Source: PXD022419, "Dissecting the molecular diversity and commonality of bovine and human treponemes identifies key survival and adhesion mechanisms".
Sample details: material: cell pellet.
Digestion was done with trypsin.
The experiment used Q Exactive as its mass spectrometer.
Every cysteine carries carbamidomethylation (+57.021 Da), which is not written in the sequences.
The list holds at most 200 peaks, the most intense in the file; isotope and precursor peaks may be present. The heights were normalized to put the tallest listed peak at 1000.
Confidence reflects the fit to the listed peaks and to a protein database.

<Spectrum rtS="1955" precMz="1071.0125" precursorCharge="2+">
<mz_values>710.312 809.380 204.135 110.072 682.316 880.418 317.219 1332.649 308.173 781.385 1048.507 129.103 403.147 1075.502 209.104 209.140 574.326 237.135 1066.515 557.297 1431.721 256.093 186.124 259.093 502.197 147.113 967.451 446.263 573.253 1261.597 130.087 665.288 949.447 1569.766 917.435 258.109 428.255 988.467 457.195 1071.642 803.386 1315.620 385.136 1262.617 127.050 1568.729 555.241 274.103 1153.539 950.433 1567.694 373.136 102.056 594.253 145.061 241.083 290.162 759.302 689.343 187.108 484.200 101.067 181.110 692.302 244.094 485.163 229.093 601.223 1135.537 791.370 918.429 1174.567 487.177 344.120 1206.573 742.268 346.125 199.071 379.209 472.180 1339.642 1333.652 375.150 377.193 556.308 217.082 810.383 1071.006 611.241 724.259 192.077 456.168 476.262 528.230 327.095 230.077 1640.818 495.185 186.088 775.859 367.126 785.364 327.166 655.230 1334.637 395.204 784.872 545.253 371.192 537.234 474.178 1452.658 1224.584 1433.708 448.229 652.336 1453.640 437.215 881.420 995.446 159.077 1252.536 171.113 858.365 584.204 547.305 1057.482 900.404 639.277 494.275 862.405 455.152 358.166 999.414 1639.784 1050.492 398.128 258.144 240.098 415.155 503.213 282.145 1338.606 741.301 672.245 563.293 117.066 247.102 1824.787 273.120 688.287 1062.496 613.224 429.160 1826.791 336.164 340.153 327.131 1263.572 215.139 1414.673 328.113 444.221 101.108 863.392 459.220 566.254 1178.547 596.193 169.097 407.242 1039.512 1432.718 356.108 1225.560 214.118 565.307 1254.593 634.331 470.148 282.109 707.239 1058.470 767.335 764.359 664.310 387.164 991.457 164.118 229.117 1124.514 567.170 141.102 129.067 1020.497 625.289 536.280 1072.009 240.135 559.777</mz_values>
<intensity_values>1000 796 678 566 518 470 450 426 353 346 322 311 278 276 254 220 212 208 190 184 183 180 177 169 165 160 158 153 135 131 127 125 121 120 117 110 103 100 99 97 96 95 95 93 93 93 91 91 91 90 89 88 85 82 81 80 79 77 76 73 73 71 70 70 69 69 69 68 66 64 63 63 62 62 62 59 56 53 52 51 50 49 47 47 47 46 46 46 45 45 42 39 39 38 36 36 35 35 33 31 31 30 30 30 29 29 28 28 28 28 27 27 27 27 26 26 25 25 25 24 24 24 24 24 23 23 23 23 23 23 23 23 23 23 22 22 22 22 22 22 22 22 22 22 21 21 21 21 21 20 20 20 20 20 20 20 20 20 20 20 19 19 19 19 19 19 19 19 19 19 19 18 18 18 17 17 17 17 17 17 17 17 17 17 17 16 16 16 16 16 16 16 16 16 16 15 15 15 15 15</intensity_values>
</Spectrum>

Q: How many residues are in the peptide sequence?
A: 21 residues long.

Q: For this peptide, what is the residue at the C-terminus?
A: Lysine, i.e. K.

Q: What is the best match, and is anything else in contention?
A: GSEEVAHVASVSANNDQEIGK, 99%

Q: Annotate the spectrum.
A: 710.312 (b7), 809.380 (b8), 204.135 (y2), 110.072 (Imm-H), 682.316 (a7), 880.418 (b9), 317.219 (y3), 1332.649 (y13), 308.173 (internal-VAH), 781.385 (a8), 1048.507 (b11-H2O), 129.103 (y1-H2O), 403.147 (b4), 1075.502 (y10), 209.104 (internal-AH), 209.140 (internal-HV-CO), 574.326 (y5), 237.135 (internal-HV), 1066.515 (b11), 557.297 (y5-NH3), 1431.721 (y14), 256.093 (b3-H2O), 186.124 (y2-H2O), 259.093 (internal-EE), 147.113 (y1), 967.451 (b10), 446.263 (y4), 573.253 (b6), 1261.597 (y12), 130.087 (y1-NH3), 949.447 (b10-H2O), 917.435 (y8), 258.109 (internal-QE), 428.255 (y4-H2O), 988.467 (y9), 803.386 (y7), 1315.620 (y13-NH3), 385.136 (b4-H2O), 127.050 (b2-H2O), 555.241 (b6-H2O), 274.103 (b3), 1153.539 (b12), 1567.694 (b16), 373.136 (internal-DQE), 102.056 (Imm-E), 145.061 (b2), 241.083 (internal-EE-H2O), 689.343 (y6), 187.108 (y2-NH3), 484.200 (b5-H2O), 181.110 (internal-AH-CO), 692.302 (b7-H2O), 244.094 (internal-DQ), 229.093 (internal-NN), 1135.537 (b12-H2O), 791.370 (b8-H2O), 1174.567 (y11), 487.177 (internal-NDQE), 344.120 (internal-NND), 1206.573 (b13-H2O), 346.125 (internal-SEE), 199.071 (internal-SE-H2O), 379.209 (internal-AHVA), 472.180 (internal-NNDQ), 1333.652 (y13 iso1), 375.150 (a4), 556.308 (y5-H2O), 217.082 (internal-SE), 810.383 (b8 iso1), 1071.006 (parent(2+)), 230.077 (internal-ND), 186.088 (internal-AN), 395.204 (internal-HVAS), 545.253 (a6), 371.192 (internal-QEI), 1452.658 (b15), 1224.584 (b13), 437.215 (internal-EVAH), 881.420 (b9 iso1), 159.077 (internal-AS), 171.113 (internal-VA), 1057.482 (y10-H2O), 900.404 (y8-NH3), 862.405 (b9-H2O), 1639.784 (y16), 258.144 (internal-VAS), 240.098 (internal-QE-H2O), 415.155 (internal-ANND), 117.066 (a2), 1824.787 (b18), 273.120 (internal-SAN), 1062.496 (parent-NH3(2+)), 1414.673 (y14-NH3), 328.113 (internal-SEE-H2O), 101.108 (Imm-K), 407.242 (internal-VAHV), 1432.718 (y14 iso1), 1058.470 (y10-NH3), 387.164 (internal-SANN), 229.117 (internal-EV), 240.135 (internal-VAS-H2O)

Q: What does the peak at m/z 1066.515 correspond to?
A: The ion b11 gives the peak at m/z 1066.515; it corresponds to the first 11 residues (GSEEVAHVASV), charge 1+.